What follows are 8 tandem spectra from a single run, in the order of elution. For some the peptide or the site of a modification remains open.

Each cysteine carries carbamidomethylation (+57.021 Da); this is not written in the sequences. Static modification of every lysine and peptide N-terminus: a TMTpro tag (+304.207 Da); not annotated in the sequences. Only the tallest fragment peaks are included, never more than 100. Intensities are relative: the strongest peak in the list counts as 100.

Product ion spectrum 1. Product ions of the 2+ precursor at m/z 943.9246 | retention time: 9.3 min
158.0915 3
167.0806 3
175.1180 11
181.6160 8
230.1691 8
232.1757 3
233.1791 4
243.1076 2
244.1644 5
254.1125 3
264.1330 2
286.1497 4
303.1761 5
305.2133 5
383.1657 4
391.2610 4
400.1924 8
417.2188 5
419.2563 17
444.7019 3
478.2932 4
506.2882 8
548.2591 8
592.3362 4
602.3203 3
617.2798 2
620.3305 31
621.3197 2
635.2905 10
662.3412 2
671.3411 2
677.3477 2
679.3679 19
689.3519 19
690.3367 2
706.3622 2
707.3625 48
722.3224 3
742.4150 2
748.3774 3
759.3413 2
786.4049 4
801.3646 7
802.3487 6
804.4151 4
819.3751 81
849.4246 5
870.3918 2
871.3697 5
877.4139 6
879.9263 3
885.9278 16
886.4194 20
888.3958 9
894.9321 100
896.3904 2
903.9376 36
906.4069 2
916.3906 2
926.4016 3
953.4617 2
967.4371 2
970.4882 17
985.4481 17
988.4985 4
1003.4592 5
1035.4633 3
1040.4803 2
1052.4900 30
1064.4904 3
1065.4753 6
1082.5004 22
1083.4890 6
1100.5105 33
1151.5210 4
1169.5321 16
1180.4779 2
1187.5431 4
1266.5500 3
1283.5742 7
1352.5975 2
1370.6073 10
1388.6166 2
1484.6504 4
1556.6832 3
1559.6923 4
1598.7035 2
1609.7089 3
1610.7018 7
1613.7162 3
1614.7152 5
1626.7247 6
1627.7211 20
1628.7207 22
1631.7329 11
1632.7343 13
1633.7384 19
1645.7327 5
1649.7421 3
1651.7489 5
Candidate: NSNSPPS(+79.97)PSSMNQR
Conf.: very strong
Theoretical neutral mass: 1885.8314 Da; Matched intensity: 57%
Ions assigned:
175.1180,y1 +R
303.1761,y2 +Q
417.2188,y3 +N
548.2591,y4 +M
635.2905,y5 +S
722.3224,y6 +S
819.3751,y7 +P
1180.4779,y10 +PPS(+79.97)
419.2563,b1 +N
506.2882,b2 +S
620.3305,b3 +N
707.3625,b4 +S
804.4151,b5 +P
158.0915,y1-NH3
286.1497,y2-NH3
400.1924,y3-NH3
617.2798,y5-H2O
801.3646,y7-H2O
802.3487,y7-NH3
888.3958,y8-H3PO4
444.7019,y8-H3PO4²⁺
985.4481,y9-H3PO4
1082.5004,y10-H3PO4
1169.5321,y11-H3PO4
1283.5742,y12-H3PO4
1370.6073,y13-H3PO4
602.3203,b3-H2O
689.3519,b4-H2O
690.3367,b4-NH3
786.4049,b5-H2O
970.4882,b7-H3PO4
391.2610,a1
478.2932,a2
592.3362,a3
679.3679,a4
894.9321,precursor-H3PO4²⁺
243.1076,int. NQ
305.2133,tag ion

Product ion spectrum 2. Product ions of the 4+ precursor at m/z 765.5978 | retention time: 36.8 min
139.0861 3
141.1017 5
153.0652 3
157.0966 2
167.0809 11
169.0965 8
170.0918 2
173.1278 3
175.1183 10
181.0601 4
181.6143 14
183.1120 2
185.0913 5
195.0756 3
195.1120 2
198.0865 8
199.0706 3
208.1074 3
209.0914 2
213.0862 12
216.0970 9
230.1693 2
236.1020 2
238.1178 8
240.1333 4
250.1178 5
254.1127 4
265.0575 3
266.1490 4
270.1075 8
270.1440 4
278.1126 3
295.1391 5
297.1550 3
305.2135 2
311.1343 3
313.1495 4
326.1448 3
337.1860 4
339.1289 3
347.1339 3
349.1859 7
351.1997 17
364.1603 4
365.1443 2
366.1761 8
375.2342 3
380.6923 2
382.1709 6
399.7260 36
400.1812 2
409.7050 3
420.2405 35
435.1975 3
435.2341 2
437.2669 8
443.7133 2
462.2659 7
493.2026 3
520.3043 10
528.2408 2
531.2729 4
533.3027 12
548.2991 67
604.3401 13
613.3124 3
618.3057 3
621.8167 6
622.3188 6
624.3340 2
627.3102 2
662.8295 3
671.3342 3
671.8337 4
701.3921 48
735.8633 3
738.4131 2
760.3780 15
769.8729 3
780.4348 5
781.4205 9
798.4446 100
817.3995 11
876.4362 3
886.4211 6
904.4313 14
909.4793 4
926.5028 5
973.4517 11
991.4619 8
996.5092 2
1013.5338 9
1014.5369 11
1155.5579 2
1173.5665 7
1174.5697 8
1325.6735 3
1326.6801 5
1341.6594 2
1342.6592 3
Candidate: DQPDGSSLS(+79.97)PAQS(+79.97)PSQSQPPAASSLR
Conf.: strong
Theoretical neutral mass: 3058.3607 Da; Matched intensity: 77%
Ions assigned:
175.1183,y1 +R
375.2342,y3 +SL
462.2659,y4 +S
533.3027,y5 +A
604.3401,y6 +A
701.3921,y7 +P
351.1997,y7²⁺
798.4446,y8 +P
399.7260,y8²⁺
926.5028,y9 +Q
1013.5338,y10 +S
1325.6735,y13 +PSQ
420.2405,b1 +D
548.2991,b2 +Q
760.3780,b4 +PD
817.3995,b5 +G
904.4313,b6 +S
991.4619,b7 +S
780.4348,y8-H2O
781.4205,y8-NH3
909.4793,y9-NH3
996.5092,y10-NH3
531.2729,b2-NH3
886.4211,b6-H2O
973.4517,b7-H2O
1173.5665,b9-H3PO4
1341.6594,b11-H3PO4
520.3043,a2
876.4362,a6
141.1017,int. PA-CO
157.0966,int. PS-CO
167.0809,int. PS-H2O
169.0965,int. PA
185.0913,int. PS
195.1120,int. PP
198.0865,int. SQ-H2O
213.0862,int. PD
216.0970,int. SQ
240.1333,int. PAA
265.0575,int. S(+79.97)P
266.1490,int. PPA
270.1075,int. PDG
295.1391,int. PSQ-H2O
297.1550,int. PAQ
313.1495,int. PSQ
337.1860,int. PPAA
400.1812,int. PSQS
528.2408,int. PSQSQ
305.2135,tag ion
1014.5369,y10 isotope
1174.5697,b9-H3PO4 isotope
1326.6801,y13 isotope
1342.6592,b11-H3PO4 isotope

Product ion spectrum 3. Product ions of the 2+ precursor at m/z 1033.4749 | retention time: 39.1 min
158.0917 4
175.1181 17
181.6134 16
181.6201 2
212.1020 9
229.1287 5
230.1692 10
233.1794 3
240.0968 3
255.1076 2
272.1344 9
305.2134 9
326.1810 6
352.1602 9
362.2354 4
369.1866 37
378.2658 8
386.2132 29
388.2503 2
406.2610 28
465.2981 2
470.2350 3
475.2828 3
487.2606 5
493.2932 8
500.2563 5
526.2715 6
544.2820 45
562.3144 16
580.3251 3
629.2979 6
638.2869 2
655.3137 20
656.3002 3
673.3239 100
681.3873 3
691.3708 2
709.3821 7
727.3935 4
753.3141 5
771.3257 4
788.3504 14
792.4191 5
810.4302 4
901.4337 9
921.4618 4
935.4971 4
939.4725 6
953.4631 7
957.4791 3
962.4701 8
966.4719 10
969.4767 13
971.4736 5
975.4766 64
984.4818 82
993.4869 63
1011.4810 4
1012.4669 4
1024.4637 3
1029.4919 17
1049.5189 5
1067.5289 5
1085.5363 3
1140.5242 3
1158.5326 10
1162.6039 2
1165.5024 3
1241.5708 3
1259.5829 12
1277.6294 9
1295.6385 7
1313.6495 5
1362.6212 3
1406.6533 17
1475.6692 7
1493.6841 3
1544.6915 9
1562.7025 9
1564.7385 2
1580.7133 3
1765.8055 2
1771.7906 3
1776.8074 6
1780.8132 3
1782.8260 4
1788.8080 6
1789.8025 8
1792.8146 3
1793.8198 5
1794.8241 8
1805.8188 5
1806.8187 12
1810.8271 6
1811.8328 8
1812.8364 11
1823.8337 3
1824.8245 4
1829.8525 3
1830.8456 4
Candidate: TSS(+79.97)FTEQLDEGTPNR
Conf.: moderate
Alternatives: TSSFT(+79.97)EQLDEGTPNR (very weak)
The site of the modification is ambiguous.
Ions assigned, assuming the first:
175.1181,y1 +R
386.2132,y3 +PN
487.2606,y4 +T
544.2820,y5 +G
673.3239,y6 +E
788.3504,y7 +D
901.4337,y8 +L
1029.4919,y9 +Q
1158.5326,y10 +E
1259.5829,y11 +T
1406.6533,y12 +F
406.2610,b1 +T
493.2932,b2 +S
1165.5024,b7
158.0917,y1-NH3
272.1344,y2-NH3
369.1866,y3-NH3
470.2350,y4-NH3
526.2715,y5-H2O
655.3137,y6-H2O
656.3002,y6-NH3
771.3257,y7-NH3
1011.4810,y9-H2O
1012.4669,y9-NH3
1140.5242,y10-H2O
1241.5708,y11-H2O
1475.6692,y13-H3PO4
1562.7025,y14-H3PO4
475.2828,b2-H2O
562.3144,b3-H3PO4
709.3821,b4-H3PO4
810.4302,b5-H3PO4
939.4725,b6-H3PO4
1067.5289,b7-H3PO4
1295.6385,b9-H3PO4
378.2658,a1
465.2981,a2
984.4818,precursor-H3PO4²⁺
1024.4637,precursor-H2O²⁺
212.1020,int. PN
305.2134,tag ion

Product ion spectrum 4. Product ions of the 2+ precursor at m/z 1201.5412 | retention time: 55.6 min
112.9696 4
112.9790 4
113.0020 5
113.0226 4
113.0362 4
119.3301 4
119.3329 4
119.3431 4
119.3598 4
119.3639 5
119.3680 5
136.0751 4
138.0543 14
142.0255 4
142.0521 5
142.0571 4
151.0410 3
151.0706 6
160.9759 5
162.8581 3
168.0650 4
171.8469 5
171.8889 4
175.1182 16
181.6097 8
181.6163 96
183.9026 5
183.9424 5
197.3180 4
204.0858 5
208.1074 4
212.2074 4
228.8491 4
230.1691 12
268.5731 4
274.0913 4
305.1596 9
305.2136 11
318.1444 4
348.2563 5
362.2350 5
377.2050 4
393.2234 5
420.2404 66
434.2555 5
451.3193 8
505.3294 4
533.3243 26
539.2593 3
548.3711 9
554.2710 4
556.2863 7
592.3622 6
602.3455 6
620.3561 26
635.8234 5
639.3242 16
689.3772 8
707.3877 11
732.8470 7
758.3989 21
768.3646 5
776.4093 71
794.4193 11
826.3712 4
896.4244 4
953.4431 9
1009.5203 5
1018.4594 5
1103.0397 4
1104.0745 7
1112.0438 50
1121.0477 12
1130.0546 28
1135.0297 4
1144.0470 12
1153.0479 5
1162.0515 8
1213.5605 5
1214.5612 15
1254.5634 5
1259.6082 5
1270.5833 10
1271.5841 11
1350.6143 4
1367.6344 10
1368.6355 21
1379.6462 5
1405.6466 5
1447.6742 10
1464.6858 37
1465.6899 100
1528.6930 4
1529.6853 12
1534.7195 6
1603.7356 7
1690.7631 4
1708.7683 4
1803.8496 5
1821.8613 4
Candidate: DLSSS(+79.97)PPGPYGQEM(+15.99)YAFR
Conf.: moderate
Alternatives: DLSSSPPGPY(+79.97)GQEM(+15.99)YAFR (very weak)
The site of the modification is ambiguous.
Ions assigned, assuming the first:
175.1182,y1 +R
393.2234,y3 +AF
556.2863,y4 +Y
1528.6930,y13
420.2404,b1 +D
533.3243,b2 +L
620.3561,b3 +S
707.3877,b4 +S
305.1596,y2-NH3
539.2593,y4-NH3
639.3242,y5-CH4SO
768.3646,y6-CH4SO
896.4244,y7-CH4SO
953.4431,y8-CH4SO
1213.5605,y10-CH4SO
1270.5833,y11-CH4SO
1367.6344,y12-CH4SO
1464.6858,y13-CH4SO
602.3455,b3-H2O
689.3772,b4-H2O
776.4093,b5-H3PO4
505.3294,a2
592.3622,a3
318.1444,int. GPY
136.0751,Imm-Y
305.2136,tag ion
1271.5841,y11-CH4SO isotope

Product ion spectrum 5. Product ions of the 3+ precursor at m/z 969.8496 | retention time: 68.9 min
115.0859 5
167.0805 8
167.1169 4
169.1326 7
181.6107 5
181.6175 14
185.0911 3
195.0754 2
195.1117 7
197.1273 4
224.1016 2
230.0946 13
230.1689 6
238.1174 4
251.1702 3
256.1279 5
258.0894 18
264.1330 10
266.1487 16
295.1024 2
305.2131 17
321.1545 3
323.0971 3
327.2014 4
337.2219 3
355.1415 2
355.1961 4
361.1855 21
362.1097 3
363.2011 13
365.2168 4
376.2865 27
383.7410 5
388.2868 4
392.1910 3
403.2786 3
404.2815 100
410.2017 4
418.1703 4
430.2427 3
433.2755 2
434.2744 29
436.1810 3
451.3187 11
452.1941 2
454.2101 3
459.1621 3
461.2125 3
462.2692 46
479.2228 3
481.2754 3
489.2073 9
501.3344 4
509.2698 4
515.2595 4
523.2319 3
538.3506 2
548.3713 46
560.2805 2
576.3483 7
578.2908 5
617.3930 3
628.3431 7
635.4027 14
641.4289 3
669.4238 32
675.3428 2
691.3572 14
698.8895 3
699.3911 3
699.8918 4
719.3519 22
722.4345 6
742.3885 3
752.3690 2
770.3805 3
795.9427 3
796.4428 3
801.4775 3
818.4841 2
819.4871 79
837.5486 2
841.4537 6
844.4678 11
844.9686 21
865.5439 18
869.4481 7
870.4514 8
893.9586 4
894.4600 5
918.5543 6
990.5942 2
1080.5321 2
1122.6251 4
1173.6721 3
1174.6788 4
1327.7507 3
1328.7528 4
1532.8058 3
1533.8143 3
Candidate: VPPAPVPCPPPS(+79.97)PGPSAVPSSPK
Conf.: very strong
Theoretical neutral mass: 2906.5262 Da; Matched intensity: 69%
Ions assigned:
451.3187,y1 +K
548.3713,y2 +P
635.4027,y3 +S
722.4345,y4 +S
819.4871,y5 +P
918.5543,y6 +V
1173.6721,y9 +PSA
1327.7507,y11 +PG
404.2815,b1 +V
501.3344,b2 +P
669.4238,b4 +PA
865.5439,b6 +PV
1122.6251,b8 +PC
617.3930,y3-H2O
801.4775,y5-H2O
698.8895,y12-H3PO4²⁺
795.9427,y14-H3PO4²⁺
844.4678,y15-H3PO4²⁺
376.2865,a1
641.4289,a4
837.5486,a6
167.0805,int. PS-H2O
167.1169,int. PP-CO
169.1326,int. PV-CO
185.0911,int. PS
195.1117,int. PP
197.1273,int. PV
230.0946,int. PC-CO
238.1174,int. PSA-H2O
256.1279,int. PSA
258.0894,int. PC
266.1487,int. PPA
355.1415,int. PCP
355.1961,int. PSAV
362.1097,int. PPS(+79.97)
363.2011,int. PPAP
365.2168,int. PAPV
410.2017,int. PGPSA
452.1941,int. PCPP
454.2101,int. PVPC
459.1621,int. PPPS(+79.97)
462.2692,int. PPAPV
509.2698,int. PGPSAV
305.2131,tag ion
699.3911,y12-H3PO4²⁺ isotope
699.8918,y12-H3PO4²⁺ 2nd isotope
796.4428,y14-H3PO4²⁺ isotope
844.9686,y15-H3PO4²⁺ isotope
1328.7528,y11 isotope

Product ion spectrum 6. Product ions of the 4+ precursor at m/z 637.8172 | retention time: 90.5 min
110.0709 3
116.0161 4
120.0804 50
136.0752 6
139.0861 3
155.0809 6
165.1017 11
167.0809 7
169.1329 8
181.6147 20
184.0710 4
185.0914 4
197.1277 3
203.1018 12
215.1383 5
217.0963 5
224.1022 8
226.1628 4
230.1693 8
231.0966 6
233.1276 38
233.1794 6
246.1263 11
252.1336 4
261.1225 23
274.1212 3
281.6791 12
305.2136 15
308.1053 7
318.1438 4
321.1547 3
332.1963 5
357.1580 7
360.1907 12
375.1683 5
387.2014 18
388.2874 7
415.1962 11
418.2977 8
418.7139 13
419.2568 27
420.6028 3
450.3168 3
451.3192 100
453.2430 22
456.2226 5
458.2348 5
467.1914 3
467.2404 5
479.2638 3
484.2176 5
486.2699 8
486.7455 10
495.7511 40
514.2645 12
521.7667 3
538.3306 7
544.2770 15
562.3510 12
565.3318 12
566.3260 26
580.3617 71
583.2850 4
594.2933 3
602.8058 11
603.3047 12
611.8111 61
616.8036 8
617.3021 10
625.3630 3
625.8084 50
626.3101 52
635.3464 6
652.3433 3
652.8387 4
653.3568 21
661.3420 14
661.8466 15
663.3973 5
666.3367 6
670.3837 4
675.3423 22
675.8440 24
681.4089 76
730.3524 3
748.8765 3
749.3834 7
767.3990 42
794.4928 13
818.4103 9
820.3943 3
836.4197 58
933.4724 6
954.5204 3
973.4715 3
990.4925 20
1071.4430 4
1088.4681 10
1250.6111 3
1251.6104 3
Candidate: NFSNS(+79.97)PGPYVFCITEK
Conf.: very strong
Theoretical neutral mass: 2547.2366 Da; Matched intensity: 56%
Ions assigned:
451.3192,y1 +K
226.1628,y1²⁺
580.3617,y2 +E
681.4089,y3 +T
794.4928,y4 +I
954.5204,y5 +C
419.2568,b1 +N
566.3260,b2 +F
653.3568,b3 +S
767.3990,b4 +N
1088.4681,b7 +S(+79.97)PG
562.3510,y2-H2O
281.6791,y2-H2O²⁺
663.3973,y3-H2O
635.3464,b3-H2O
749.3834,b4-H2O
836.4197,b5-H3PO4
933.4724,b6-H3PO4
990.4925,b7-H3PO4
1071.4430,b7-NH3
1250.6111,b9-H3PO4
538.3306,a2
625.3630,a3
155.0809,int. PG
197.1277,int. IT-H2O
203.1018,int. TE-CO
215.1383,int. IT
231.0966,int. TE
233.1276,int. PY-CO
246.1263,int. CI-CO
252.1336,int. PGP
261.1225,int. PY
274.1212,int. CI
308.1053,int. FC
318.1438,int. GPY
357.1580,int. CIT-H2O
360.1907,int. PYV
375.1683,int. CIT
415.1962,int. PGPY
514.2645,int. PGPYV
120.0804,Imm-F
136.0752,Imm-Y
305.2136,tag ion
1251.6104,b9-H3PO4 isotope

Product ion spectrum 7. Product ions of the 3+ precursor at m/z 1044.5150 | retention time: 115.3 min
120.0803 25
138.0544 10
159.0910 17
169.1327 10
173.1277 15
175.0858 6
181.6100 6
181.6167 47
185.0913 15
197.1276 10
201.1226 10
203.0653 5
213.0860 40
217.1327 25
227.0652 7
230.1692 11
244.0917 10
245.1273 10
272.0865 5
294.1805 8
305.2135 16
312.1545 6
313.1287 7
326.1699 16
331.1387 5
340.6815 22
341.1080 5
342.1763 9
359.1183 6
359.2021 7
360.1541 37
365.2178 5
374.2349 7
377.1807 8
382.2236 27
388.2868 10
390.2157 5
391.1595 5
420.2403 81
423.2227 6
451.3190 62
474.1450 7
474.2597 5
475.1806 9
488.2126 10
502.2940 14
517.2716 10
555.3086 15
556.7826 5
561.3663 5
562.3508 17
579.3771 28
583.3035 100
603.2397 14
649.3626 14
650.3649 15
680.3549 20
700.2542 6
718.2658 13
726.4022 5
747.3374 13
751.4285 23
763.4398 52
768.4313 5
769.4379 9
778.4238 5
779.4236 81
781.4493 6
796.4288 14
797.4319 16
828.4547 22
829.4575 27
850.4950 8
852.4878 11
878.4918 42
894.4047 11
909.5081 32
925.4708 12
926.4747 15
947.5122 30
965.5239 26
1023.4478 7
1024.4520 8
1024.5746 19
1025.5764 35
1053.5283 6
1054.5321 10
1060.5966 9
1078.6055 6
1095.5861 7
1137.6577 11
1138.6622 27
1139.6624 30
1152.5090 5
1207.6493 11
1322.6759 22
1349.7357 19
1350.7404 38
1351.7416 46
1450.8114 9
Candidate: S(+79.97)QFFEQGSSDSVVPDLPVPTISAPSR
Conf.: strong
Theoretical neutral mass: 3130.5185 Da; Matched intensity: 15%
Ions assigned:
359.2021,y3 +PSR
517.2716,y5 +SA
828.4547,y8 +PTI
1024.5746,y10 +PV
1137.6577,y11 +L
1349.7357,y13 +PD
747.3374,b3 +S(+79.97)QF
894.4047,b4 +F
1023.4478,b5 +E
342.1763,y3-NH3
909.5081,y9-H2O
502.2940,b2-H3PO4
649.3626,b3-H3PO4
796.4288,b4-H3PO4
925.4708,b5-H3PO4
1053.5283,b6-H3PO4
120.0803,Imm-F
305.2135,tag ion
1024.4520,b5 isotope

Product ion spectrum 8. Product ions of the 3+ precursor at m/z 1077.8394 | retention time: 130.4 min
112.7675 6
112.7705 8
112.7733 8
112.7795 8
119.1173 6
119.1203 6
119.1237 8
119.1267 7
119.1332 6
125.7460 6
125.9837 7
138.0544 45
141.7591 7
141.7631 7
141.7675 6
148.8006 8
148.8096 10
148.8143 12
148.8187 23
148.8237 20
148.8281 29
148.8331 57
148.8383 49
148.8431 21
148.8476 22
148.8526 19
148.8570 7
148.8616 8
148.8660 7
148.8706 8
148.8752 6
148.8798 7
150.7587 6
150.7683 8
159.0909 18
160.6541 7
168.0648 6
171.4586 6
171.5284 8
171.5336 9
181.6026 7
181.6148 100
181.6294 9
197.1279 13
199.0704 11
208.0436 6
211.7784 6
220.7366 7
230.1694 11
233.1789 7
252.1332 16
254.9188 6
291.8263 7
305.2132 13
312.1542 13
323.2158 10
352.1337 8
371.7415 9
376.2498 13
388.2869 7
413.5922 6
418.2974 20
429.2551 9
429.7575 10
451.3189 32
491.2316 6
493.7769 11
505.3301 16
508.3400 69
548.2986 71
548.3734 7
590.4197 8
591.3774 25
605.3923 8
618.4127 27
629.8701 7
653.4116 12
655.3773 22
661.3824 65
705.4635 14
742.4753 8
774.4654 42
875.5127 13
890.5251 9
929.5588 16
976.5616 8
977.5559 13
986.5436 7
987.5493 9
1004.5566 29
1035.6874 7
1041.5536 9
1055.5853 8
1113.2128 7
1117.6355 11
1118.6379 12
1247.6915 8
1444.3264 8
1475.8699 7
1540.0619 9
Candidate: AGDIITELES(+79.97)VDDDWM(+15.99)SGELM(+15.99)GK
Conf.: strong
Theoretical neutral mass: 3230.4897 Da; Matched intensity: 33%
Ions assigned:
451.3189,y1 +K
508.3400,y2 +G
655.3773,y3 +M(+15.99)
1041.5536,y7
376.2498,b1 +A
548.2986,b3 +GD
661.3824,b4 +I
774.4654,b5 +I
875.5127,b6 +T
1004.5566,b7 +E
1117.6355,b8 +L
591.3774,y3-CH4SO
890.5251,y6-CH4SO
977.5559,y7-CH4SO
986.5436,b7-H2O
976.5616,a7
159.0909,Imm-W
305.2132,tag ion
987.5493,b7-H2O isotope
1118.6379,b8 isotope

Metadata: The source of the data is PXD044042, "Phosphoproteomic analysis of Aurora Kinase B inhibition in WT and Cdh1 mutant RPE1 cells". Origin (species): Homo sapiens. Sample conditions: strain: RPE1; material: cells; tmt mix: wild type and Cdh1 mutant, barasertib and untreated. Proteolysis was carried out with trypsin. For these measurements the instrument was Orbitrap Eclipse and fragmentation was done by HCD.